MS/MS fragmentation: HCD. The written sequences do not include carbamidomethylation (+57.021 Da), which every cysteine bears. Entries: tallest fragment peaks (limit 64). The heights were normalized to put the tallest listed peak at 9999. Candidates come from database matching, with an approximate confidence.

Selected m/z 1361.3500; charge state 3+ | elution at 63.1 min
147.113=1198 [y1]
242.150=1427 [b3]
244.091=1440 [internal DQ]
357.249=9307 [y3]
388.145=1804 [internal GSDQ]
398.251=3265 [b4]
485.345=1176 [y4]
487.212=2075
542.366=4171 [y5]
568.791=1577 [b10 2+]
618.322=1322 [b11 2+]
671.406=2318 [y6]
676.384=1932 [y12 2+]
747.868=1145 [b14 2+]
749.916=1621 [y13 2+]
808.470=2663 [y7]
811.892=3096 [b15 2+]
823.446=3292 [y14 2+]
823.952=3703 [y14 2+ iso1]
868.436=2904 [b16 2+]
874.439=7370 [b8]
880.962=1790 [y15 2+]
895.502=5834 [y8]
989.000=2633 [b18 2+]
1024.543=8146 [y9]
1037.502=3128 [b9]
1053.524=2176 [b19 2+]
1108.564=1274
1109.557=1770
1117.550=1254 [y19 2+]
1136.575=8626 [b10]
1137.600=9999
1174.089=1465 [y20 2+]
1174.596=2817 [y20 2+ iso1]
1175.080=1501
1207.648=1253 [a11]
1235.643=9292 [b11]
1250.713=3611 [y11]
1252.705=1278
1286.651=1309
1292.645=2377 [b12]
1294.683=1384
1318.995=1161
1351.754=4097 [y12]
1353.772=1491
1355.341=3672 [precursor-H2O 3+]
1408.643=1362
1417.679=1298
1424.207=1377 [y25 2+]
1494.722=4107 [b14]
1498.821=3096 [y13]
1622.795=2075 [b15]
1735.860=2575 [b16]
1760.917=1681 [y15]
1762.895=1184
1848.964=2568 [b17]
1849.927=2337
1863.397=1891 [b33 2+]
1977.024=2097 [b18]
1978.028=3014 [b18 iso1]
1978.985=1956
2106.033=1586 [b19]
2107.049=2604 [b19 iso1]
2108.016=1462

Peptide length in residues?
It has 36 residues.

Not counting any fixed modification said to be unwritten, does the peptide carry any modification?
No.

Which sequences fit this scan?
AGLRPYTDYVVGSDQILQESEDFFTLIESHEGKPLK (almost certain, 99%)

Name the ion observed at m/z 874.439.
Ion b8 is the peak at m/z 874.439: the first 8 residues (AGLRPYTD), charge 1+.

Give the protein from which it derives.
Golgi reassembly-stacking protein 1 (GORASP1, Q9BQQ3), residues 127 to 162.

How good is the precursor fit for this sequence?
Calculation gives m/z 1361.3513, hence an error of -0.9 ppm.

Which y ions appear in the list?
y1, y3, y4, y5, y6, y7, y8, y9, y11, y12, y13, y14, y15, y19, y20 and y25.